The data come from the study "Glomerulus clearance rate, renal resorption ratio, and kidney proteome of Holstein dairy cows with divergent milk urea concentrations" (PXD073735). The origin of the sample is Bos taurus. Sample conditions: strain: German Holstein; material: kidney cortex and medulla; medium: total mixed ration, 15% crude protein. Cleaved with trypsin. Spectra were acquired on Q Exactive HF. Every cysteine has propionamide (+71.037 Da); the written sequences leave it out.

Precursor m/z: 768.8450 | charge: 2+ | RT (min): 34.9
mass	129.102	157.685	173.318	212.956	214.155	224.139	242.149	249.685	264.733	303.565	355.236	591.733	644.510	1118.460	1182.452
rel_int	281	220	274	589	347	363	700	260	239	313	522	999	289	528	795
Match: QLLPCEM[Oxidation]ACNEK
Match confidence: about even
Peaks accounted for:
m/z 1182.452: y9+
m/z 591.733: y9++
m/z 242.149: b2+
m/z 355.236: b3+
m/z 129.102: y1-H2O+
m/z 1118.460: y9-CH4SO+
m/z 224.139: b2-H2O+
m/z 214.155: a2+